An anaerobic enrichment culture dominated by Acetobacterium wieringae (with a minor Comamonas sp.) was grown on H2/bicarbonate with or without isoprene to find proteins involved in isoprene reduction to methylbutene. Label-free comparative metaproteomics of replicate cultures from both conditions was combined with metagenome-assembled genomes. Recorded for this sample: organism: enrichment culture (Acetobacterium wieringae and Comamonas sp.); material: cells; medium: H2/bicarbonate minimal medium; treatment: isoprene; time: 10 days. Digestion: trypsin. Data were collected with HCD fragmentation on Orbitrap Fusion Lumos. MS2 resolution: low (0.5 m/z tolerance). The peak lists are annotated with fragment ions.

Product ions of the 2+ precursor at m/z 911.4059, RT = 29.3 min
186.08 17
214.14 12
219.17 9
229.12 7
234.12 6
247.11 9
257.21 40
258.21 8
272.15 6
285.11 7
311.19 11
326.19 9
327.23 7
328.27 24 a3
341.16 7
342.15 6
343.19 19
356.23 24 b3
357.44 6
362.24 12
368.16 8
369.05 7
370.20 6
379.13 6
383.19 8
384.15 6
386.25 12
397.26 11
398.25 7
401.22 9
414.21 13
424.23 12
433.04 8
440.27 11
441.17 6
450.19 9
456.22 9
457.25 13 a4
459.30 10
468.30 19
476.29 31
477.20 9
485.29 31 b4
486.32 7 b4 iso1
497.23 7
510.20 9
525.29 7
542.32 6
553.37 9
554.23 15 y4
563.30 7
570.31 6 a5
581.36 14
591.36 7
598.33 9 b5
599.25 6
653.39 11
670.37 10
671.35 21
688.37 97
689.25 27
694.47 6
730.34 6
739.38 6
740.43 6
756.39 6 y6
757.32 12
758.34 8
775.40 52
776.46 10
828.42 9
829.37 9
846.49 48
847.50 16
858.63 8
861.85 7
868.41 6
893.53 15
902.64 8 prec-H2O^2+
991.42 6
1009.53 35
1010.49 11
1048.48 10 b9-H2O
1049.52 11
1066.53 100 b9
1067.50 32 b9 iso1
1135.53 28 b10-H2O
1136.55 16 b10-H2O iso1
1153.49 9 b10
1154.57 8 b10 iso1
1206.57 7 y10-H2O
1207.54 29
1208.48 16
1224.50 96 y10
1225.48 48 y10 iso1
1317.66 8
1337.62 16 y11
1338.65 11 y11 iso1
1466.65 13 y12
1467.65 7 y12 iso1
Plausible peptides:
#1 LLEEISFYASDYEQD | toss-up, 50%
#2 anything else | toss-up, 50%
Precursor neutral mass: 1820.797 Da